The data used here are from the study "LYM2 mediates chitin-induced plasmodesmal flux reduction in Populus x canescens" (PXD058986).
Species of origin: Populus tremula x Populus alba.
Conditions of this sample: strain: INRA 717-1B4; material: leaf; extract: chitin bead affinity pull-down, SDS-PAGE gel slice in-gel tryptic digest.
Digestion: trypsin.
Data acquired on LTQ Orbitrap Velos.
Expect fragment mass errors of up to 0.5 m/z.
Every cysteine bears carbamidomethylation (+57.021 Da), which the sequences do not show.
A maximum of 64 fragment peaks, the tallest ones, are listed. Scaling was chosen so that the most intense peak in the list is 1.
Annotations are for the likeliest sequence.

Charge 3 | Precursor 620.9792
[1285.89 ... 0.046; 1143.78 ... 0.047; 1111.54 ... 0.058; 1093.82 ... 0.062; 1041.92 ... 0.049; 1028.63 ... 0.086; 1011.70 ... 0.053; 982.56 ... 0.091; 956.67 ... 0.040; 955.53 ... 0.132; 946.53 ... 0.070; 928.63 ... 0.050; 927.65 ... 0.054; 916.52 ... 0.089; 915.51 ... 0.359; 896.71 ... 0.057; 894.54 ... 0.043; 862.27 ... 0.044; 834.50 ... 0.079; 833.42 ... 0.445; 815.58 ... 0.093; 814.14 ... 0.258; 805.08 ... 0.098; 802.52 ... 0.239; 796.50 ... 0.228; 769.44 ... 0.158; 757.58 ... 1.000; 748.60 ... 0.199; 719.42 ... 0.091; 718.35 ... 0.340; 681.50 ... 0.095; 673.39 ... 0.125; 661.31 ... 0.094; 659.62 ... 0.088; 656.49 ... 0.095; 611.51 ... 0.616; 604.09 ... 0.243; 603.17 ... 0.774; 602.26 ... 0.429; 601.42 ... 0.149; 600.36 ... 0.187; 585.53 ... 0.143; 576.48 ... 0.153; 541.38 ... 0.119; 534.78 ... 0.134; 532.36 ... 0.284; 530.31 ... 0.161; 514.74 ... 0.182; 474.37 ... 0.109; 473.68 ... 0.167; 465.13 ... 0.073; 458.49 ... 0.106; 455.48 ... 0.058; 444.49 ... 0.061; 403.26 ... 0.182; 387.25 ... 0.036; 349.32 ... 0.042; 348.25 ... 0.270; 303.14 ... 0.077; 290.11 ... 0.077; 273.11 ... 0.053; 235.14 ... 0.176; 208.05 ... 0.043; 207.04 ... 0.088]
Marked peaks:
y2: 290.11
y3: 403.26
y4: 532.36
y5: 661.31
y6: 718.35
y7: 833.42
y8: 946.53
y8++: 473.68
y9++: 530.31
y11++: 659.62
y13++: 757.58
y14++: 814.14
b2: 235.14
b3: 348.25
b6: 673.39
b7: 802.52
b8: 915.51
b8++: 458.49
b9: 1028.63
b9++: 514.74
b10: 1143.78
y2-NH3: 273.11
y13-H2O++: 748.60
y14-H2O++: 805.08
b12-H2O++: 656.49
y6 isotope: 719.42
y7 isotope: 834.50
b8 isotope: 916.52
Shortlist:
1) AYIPVEEILDGEEIDR (prob. 0.99)
Elemental formula: C82H129N19O30; Mass error: +0.3 ppm; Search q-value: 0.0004; Measured neutral mass: 1859.916 Da; Stretches of unproven order: A1-Y2, P4-V5, D15-R16